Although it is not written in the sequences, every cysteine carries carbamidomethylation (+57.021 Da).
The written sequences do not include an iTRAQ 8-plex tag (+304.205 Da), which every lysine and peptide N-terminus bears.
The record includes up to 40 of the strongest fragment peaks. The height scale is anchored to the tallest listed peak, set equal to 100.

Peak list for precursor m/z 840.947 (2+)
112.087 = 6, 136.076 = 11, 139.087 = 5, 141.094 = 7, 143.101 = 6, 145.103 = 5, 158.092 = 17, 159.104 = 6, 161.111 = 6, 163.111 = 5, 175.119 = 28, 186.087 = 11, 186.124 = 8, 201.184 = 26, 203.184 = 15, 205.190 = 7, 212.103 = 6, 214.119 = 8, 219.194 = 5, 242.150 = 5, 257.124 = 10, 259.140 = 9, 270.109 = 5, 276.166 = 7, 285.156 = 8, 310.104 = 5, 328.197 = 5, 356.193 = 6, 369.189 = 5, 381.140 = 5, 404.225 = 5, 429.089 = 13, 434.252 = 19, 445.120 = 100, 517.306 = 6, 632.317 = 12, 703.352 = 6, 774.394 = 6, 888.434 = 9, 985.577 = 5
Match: EM[Oxidation]DAANVLLQTR
Est. probability: 99%
Modified residues: oxidation on M2; Elemental formula: C63[13C]7H121N20[15N]O24S; Calculated monoisotopic mass: 1679.8819 Da; Precursor neutral mass: 1679.879 Da
Fragment matches: 112.09 Imm-R-NH3, 158.09 y1-NH3, 175.12 y1, 257.12 int AAN, 259.14 y2-NH3, 276.17 y2, 285.16 int ANV, 356.19 int AANV, 404.23 y3, 434.25 b1, 517.31 y4, 632.32 b3-CH4SO, 703.35 b4-CH4SO, 774.39 b5-CH4SO, 888.43 b6-CH4SO, 985.58 y9

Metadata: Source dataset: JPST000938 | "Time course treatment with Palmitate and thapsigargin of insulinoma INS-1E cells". Organism: Rattus rattus. Sample details: material: INS-1E insulinoma cells; strain: INS-1E. Digestion: trypsin. Note that the data were acquired on LTQ Orbitrap Velos with HCD fragmentation.